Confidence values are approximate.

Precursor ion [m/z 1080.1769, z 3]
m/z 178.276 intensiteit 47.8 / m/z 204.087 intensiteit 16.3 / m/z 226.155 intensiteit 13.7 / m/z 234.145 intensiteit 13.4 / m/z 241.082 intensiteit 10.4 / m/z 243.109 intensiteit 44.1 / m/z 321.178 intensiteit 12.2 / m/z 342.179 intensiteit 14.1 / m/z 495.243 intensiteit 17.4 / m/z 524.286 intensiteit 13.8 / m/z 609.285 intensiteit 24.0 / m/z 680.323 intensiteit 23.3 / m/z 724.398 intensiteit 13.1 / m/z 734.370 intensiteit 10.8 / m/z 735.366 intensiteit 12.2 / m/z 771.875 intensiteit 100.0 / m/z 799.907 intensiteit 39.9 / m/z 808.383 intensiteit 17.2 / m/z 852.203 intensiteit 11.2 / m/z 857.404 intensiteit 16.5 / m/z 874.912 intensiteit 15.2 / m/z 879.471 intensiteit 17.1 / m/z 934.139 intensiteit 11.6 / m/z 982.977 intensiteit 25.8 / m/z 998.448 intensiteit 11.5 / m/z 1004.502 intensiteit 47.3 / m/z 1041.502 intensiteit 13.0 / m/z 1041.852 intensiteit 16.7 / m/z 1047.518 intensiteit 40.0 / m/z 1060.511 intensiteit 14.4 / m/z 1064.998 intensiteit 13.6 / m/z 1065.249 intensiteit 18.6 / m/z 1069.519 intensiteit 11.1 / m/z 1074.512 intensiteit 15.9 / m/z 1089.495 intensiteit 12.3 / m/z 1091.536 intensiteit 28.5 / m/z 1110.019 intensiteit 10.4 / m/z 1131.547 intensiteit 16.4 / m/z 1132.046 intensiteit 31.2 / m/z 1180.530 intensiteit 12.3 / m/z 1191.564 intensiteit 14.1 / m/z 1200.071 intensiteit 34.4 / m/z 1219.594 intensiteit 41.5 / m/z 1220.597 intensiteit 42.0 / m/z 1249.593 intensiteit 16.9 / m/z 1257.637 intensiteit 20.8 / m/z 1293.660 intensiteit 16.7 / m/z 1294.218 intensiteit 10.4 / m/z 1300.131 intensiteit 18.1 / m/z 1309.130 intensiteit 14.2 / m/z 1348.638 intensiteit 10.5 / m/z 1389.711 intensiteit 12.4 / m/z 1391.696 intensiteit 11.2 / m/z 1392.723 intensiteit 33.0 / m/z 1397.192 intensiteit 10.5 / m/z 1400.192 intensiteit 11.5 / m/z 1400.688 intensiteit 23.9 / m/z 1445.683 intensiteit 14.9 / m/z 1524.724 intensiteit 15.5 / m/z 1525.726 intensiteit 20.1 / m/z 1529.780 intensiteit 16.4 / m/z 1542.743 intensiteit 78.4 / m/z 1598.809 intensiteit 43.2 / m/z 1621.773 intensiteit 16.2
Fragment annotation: y2 (234.145), b3 (243.109), y3 (321.178), b4 (342.179), y5 (495.243), b6-H2O (524.286), y6 (609.285), y7 (680.323), b8-H2O (724.398), y15 2+ (771.875), b16-H3PO4 2+ (799.907), y8 (808.383), y17-H3PO4 2+ (874.912), b9 (879.471), y10 (1004.502), p-H3PO4 3+ (1047.518), y11 (1091.536), y22-H3PO4 2+ (1131.547), y22-H3PO4 2+ isotope (1132.046), y22 2+ (1180.530), y23-H3PO4 2+ (1200.071), y12 (1219.594), y12 isotope (1220.597), b13 (1293.660), y25-H3PO4 2+ (1300.131), y13 (1348.638), b14 (1392.723), y27-H3PO4 2+ (1400.192), y27-H3PO4 2+ isotope (1400.688), y14 (1445.683), y15-H2O (1524.724), y15-NH3 (1525.726), b15 (1529.780), y15 (1542.743), b16-H3PO4 (1598.809)
Call: GGQVSLTVHGTQQVHS(ph)PPEQSPVQANSSSSK (prob. 0.99)
Elemental formula: C131H213N42O52P | Precursor mass error: +1.1 ppm | Share of listed intensity explained: 69% | Cleavages seen: 18 of 30 | Order not shown by the fragments: G1-Q3, S5-H9, G10-Q13, P22-V23, S30-K31

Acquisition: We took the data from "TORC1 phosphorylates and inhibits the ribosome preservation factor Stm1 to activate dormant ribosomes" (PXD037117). The study covers Saccharomyces cerevisiae and Homo sapiens. Mass spectrometer: Orbitrap Fusion Lumos.